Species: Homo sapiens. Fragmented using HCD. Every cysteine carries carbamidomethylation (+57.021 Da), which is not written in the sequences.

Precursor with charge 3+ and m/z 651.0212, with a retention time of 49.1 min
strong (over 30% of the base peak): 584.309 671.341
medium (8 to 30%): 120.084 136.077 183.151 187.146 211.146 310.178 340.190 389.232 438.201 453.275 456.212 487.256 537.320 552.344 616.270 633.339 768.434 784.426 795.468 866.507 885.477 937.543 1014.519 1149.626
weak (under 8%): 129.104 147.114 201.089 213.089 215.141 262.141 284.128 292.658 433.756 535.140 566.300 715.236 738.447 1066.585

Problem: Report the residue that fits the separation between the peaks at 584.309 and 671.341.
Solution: A difference of 87.032 is observed; it matches serine (S), residue mass 87.032.

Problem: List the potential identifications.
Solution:
* PLELVVSGAAETLSPPQN(+0.98)K (95%)

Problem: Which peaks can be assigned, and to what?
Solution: {"y1": 147.11, "y2": 262.14, "y4": 487.26, "y5": 584.31, "y5^2+": 292.66, "y6": 671.34, "y7": 784.43, "y8": 885.48, "y9": 1014.52, "b2": 211.15, "b3": 340.19, "b4": 453.28, "b5": 552.34, "b7": 738.45, "b8": 795.47, "b9": 866.51, "b10": 937.54, "b11": 1066.59, "y1-18": 129.10, "b12-18": 1149.63, "a2": 183.15, "TL-28 internal": 187.15, "AE internal": 201.09, "TL internal": 215.14, "PPQN(+0.98) internal": 438.20}

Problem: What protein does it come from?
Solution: Leukocyte immunoglobulin-like receptor subfamily A member 3 (LILRA3, Q8N6C8), residues 414 to 432.